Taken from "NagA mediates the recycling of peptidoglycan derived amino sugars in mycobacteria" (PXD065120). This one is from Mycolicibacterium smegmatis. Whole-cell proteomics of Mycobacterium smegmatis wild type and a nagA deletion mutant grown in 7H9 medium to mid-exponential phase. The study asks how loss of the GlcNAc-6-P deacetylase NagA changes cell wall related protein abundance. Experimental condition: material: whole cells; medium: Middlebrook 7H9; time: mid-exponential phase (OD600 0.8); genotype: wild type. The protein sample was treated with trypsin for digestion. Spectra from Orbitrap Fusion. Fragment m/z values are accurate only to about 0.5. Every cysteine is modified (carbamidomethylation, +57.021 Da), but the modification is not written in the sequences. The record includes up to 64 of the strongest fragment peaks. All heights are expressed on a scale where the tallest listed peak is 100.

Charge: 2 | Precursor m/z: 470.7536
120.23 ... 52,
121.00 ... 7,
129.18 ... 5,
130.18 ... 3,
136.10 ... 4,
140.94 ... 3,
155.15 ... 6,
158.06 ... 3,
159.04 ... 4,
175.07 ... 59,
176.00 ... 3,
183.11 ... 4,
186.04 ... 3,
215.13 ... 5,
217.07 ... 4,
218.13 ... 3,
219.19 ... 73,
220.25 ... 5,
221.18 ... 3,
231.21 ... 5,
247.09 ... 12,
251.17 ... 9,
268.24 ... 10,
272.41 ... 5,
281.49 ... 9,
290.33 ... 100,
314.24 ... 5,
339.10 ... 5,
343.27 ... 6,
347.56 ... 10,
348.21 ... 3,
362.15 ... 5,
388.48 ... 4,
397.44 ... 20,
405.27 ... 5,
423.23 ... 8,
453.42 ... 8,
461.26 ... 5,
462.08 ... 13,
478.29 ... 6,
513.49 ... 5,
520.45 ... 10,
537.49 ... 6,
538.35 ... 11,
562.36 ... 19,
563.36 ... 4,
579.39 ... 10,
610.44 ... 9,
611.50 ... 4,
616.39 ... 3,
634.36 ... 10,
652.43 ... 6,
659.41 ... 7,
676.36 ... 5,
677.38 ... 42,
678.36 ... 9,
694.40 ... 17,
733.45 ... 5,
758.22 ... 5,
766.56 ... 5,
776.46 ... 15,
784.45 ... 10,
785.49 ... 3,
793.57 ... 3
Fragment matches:
y1 +R 175.07
y3 +FR 478.29
y4 +T 579.39
y4 2+ 290.33
y5 +D 694.40
y6 +V 793.57
y6 2+ 397.44
b2 +FV 247.09
b3 +D 362.15
b5 +TF 610.44
b6 +R 766.56
y2-NH3 314.24
y3-NH3 461.26
y4-NH3 562.36
y5-H2O 676.36
y5-NH3 677.38
y6-NH3 776.46
a2 219.19
parent-H2O 2+ 462.08
y4-NH3 13C 563.36
b5 13C 611.50
y5-NH3 13C 678.36
Assignment: FVDTFRR
P(correct): 99%
Modified residues: none
Chemical formula: C43H65N13O11
Precursor error: -0.0 ppm
Share of listed intensity explained: 61%
Bonds covered: 6 of 6
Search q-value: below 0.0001
Protein: L-lysine-epsilon aminotransferase (lat, I7FH82)
Residues: 112-118
Taxon: Mycolicibacterium smegmatis
Order taken from the database: none